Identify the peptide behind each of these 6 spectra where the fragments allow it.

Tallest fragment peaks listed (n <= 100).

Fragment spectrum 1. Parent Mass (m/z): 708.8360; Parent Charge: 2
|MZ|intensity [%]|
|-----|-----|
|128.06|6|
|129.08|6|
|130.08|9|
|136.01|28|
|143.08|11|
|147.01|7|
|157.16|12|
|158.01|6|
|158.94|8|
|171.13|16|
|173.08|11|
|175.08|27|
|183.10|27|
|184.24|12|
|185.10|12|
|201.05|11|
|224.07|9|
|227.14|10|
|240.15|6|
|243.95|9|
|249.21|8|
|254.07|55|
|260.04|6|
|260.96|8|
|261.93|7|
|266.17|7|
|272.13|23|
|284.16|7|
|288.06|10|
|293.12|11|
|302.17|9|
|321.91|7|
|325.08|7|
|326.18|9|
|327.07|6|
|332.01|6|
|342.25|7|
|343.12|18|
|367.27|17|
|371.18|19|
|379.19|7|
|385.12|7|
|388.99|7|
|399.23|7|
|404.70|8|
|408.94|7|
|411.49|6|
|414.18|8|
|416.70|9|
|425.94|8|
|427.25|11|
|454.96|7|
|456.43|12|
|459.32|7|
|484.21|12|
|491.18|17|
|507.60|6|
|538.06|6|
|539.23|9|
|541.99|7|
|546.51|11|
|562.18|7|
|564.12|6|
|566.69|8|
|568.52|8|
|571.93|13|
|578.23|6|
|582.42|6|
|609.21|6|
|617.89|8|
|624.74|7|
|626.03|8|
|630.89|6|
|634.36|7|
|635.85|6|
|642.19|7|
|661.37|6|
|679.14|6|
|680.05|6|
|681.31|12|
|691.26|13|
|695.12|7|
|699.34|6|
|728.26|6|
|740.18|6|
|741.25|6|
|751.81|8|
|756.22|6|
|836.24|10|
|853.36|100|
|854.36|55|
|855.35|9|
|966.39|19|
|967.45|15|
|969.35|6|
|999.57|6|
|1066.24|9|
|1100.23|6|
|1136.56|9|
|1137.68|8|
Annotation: 175.08 [y_1], 756.22 [y_6], 853.36 [y_7], 427.25 [y_7++], 966.39 [y_8], 1136.56 [y_10], 564.12 [b_5], 661.37 [b_6], 157.16 [y_1-H2O], 183.10 [b_2-H3PO4], 254.07 [b_3-H3PO4], 136.01 [imm(Y)], 854.36 [y_7 iso1], 967.45 [y_8 iso1]
Best candidate: VT[+79.9663]AVIPCFPYAR (0.75); or VTAVIPCFPY[+79.9663]AR (0.20)
The doubt is over which residue is modified.

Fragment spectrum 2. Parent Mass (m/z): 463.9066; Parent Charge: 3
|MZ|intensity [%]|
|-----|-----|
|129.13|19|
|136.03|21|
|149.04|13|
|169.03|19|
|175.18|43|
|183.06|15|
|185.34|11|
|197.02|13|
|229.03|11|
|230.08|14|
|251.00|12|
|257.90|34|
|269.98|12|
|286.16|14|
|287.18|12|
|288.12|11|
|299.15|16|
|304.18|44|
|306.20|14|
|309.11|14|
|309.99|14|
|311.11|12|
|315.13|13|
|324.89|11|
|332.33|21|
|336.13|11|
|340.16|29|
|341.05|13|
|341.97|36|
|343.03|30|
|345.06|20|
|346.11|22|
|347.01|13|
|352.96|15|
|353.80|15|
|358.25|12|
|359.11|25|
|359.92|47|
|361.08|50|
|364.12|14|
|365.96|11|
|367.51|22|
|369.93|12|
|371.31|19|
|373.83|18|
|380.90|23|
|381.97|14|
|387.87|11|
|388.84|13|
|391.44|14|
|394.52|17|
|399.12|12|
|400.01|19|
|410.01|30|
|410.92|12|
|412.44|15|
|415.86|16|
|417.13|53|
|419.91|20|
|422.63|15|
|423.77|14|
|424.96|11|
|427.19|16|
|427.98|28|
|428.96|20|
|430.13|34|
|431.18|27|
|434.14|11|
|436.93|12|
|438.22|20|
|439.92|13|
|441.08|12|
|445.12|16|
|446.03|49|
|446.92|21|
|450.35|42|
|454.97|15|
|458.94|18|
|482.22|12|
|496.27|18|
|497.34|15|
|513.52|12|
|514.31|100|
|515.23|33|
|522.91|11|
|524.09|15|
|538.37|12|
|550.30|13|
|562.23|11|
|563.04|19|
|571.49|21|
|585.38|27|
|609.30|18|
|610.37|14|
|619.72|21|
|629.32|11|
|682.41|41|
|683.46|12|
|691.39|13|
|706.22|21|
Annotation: 175.18 [y_1], 304.18 [y_2], 417.13 [y_3], 514.31 [y_4], 257.90 [y_4++], 585.38 [y_5], 682.41 [y_6], 341.97 [y_6++], 515.23 [y_4 iso1], 683.46 [y_6 iso1]
Best candidate: Y[+79.9663]RPPLPAPLER as its M+1 isotope (0.99)

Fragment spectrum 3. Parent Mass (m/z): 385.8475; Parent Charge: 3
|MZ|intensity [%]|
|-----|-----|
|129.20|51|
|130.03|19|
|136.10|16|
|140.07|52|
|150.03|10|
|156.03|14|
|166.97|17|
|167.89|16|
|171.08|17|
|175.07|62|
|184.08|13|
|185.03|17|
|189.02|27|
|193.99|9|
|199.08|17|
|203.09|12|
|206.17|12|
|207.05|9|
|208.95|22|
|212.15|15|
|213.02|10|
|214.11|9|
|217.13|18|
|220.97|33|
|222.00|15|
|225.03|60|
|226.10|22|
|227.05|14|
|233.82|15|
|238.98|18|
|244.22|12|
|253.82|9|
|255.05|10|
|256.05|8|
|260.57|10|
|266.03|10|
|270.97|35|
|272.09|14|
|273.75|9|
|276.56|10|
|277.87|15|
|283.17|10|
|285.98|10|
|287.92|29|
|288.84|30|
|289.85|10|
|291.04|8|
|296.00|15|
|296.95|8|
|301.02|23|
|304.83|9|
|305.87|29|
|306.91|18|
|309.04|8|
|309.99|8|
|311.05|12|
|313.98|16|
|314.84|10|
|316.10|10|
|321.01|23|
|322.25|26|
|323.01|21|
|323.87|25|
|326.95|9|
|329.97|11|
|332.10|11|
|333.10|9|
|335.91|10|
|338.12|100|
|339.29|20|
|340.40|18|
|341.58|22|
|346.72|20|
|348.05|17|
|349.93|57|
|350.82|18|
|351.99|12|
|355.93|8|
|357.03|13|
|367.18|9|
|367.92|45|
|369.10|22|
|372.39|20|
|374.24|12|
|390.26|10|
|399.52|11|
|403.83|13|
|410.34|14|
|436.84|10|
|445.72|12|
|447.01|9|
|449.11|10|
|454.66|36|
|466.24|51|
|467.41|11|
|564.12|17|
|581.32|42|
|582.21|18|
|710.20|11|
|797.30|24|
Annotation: 338.12 [b_2], 466.24 [b_3], 581.32 [b_4], 710.20 [b_5], 129.20 [y_1-H2O], 467.41 [b_3 iso1], 582.21 [b_4 iso1]
Best candidate: [+42.0106]-S[+79.9663]KQDEVTVK (0.30)

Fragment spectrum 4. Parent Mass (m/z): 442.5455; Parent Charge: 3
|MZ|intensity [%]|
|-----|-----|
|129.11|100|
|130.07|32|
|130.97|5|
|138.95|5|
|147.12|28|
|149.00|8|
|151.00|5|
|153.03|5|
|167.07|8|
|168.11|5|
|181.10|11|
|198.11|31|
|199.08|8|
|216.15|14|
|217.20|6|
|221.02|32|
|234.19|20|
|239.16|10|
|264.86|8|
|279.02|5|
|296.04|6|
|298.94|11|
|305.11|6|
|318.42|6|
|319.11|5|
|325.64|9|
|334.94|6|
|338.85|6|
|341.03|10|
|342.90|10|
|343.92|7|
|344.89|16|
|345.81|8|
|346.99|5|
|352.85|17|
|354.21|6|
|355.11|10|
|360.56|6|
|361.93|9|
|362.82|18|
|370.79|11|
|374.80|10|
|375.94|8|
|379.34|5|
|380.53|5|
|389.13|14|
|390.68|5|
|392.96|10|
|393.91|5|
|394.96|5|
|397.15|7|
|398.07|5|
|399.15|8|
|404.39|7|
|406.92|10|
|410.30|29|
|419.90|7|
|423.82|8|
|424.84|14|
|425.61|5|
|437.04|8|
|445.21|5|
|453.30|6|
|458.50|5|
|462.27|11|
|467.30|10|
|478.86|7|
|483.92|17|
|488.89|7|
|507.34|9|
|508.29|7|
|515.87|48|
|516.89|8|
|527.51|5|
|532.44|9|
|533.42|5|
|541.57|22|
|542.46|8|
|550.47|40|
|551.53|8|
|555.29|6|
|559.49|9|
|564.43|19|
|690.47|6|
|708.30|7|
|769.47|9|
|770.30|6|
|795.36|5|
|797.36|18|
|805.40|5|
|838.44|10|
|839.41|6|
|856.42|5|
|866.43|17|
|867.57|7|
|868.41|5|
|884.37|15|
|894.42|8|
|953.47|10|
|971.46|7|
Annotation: 147.12 [y_1], 234.19 [y_2], 305.11 [y_3], 690.47 [y_7], 423.82 [y_8++], 467.30 [y_9++], 515.87 [y_10++], 296.04 [b_2], 392.96 [b_3], 129.11 [y_1-H2O], 216.15 [y_2-H2O], 550.47 [y_11-H3PO4++], 198.11 [b_2-H3PO4], 318.42 [b_6-H3PO4++], 541.57 [b_11-H3PO4++], 410.30 [parent-H3PO4+++]
Best candidate: KS[+79.9663]PSRPNSSASK (0.95)

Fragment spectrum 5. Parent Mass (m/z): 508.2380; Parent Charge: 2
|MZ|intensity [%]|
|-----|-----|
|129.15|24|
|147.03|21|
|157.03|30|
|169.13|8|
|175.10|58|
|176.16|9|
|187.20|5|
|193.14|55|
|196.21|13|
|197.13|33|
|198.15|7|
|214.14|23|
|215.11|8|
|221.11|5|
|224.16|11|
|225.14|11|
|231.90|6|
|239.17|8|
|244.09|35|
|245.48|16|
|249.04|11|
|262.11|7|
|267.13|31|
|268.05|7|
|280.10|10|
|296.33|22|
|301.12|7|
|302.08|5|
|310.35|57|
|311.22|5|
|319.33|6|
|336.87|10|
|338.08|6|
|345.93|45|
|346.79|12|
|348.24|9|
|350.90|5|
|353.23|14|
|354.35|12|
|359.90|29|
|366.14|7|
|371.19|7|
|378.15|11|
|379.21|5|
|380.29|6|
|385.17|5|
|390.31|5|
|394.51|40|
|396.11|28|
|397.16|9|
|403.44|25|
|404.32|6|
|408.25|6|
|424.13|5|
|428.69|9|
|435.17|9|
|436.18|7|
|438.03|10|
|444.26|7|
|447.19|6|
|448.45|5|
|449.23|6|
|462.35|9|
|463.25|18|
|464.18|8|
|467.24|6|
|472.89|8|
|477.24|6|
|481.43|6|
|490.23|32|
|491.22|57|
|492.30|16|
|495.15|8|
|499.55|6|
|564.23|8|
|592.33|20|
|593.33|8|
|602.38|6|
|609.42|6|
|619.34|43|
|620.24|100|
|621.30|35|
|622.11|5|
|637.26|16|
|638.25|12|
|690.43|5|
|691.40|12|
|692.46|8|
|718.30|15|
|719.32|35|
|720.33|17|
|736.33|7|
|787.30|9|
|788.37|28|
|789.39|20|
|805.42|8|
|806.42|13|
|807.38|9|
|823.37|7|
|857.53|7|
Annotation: 147.03 [y_1], 378.15 [y_3], 491.22 [y_4], 620.24 [y_5], 719.32 [y_6], 637.26 [b_5], 788.37 [y_7-H3PO4], 492.30 [y_4 iso1], 621.30 [y_5 iso1], 720.33 [y_6 iso1]
Best candidate: QS[+79.9663]VELCKK as its M+1 isotope (0.35); or Q[+0.9840]S[+79.9663]VELCKK (0.20)
The extra dalton could be deamidation or an isotope peak.

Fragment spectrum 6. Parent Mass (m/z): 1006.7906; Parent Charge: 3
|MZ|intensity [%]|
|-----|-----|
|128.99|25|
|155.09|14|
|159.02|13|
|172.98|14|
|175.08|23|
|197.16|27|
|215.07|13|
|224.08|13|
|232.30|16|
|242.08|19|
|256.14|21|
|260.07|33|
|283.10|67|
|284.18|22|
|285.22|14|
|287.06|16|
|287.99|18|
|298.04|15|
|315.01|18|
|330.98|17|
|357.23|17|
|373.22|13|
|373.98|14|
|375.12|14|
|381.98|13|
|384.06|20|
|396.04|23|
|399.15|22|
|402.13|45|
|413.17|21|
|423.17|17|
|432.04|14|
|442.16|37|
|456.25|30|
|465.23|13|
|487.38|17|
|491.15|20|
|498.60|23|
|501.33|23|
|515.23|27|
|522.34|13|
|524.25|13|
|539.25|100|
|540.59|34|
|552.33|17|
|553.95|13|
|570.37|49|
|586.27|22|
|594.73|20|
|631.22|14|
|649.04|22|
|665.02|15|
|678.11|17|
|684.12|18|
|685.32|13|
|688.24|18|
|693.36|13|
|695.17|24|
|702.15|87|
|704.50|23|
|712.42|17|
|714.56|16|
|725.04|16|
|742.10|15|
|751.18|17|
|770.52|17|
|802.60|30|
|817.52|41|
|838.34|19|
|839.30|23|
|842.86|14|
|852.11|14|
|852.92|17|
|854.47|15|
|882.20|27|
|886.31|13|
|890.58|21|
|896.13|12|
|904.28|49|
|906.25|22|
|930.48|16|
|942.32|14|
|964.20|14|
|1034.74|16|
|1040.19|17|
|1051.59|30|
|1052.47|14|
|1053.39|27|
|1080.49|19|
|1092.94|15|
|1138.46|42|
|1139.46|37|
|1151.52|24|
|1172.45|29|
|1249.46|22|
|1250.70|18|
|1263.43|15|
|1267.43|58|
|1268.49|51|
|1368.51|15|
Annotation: 175.08 [y_1], 232.30 [y_2], 442.16 [y_4], 539.25 [y_5], 702.15 [y_6], 817.52 [y_7], 904.28 [y_8], 1051.59 [y_9], 802.60 [y_21+++], 260.07 [b_3], 330.98 [b_4], 402.13 [b_5], 515.23 [b_6], 215.07 [y_2-NH3], 1249.46 [y_11-H3PO4], 242.08 [b_3-H2O], 384.06 [b_5-H2O]
Best candidate: SGDAAIVDMVPGKPMCVES[+79.9663]FSDYPPLGR (0.90); or S[+79.9663]GDAAIVDMVPGKPMCVESFSDYPPLGR (0.10)
The doubt is over which residue is modified.

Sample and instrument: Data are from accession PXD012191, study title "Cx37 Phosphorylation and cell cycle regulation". The biological material was derived from Mus musculus. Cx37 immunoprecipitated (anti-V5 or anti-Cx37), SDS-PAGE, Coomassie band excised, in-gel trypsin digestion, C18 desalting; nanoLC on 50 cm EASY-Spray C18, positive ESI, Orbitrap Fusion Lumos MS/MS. These spectra were measured on Orbitrap Fusion Lumos. Fragments were measured at unit resolution, so match them within 0.5 m/z.